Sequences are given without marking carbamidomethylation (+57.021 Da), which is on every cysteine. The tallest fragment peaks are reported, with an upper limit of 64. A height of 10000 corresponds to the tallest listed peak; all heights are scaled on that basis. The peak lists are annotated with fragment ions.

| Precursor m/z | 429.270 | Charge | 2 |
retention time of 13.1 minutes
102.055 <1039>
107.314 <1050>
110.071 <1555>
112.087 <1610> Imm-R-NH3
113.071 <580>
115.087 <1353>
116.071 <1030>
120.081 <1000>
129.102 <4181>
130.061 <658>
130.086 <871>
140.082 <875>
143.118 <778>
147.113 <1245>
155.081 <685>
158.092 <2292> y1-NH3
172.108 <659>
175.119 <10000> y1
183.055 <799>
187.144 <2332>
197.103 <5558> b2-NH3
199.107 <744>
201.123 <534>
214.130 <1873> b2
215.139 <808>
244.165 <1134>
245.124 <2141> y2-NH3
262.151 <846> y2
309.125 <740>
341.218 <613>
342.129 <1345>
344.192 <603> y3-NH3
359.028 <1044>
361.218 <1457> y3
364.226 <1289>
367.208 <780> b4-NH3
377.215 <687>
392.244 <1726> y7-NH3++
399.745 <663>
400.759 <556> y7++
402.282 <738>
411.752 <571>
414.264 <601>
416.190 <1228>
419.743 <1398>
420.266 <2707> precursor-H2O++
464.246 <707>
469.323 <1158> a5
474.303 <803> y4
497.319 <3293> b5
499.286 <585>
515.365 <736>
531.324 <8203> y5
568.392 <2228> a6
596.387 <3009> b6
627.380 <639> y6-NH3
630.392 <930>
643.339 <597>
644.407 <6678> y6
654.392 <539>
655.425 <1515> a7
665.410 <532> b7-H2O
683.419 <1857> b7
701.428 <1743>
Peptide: GRIGIVSR
Confidence in the match: confident
PTMs: none
Bond coverage: 7 of 7
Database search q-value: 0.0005
Source protein: Succinate--CoA ligase [ADP/GDP-forming] subunit alpha, mitochondrial (SUCLG1, P53597)
Location: 194-201
Taxon: Homo sapiens
Neutral mass: 856.525 Da

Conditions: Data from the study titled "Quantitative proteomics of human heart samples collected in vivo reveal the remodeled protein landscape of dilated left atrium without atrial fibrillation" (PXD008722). Sample from Homo sapiens. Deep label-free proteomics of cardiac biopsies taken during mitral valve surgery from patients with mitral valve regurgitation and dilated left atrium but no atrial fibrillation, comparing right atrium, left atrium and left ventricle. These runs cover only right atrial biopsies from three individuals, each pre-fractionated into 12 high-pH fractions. The sample: material: right atrium biopsy; clinical group: mitral valve regurgitation; fraction: 3. Protease: trypsin. Fragmentation was carried out by HCD, with Q Exactive as the instrument.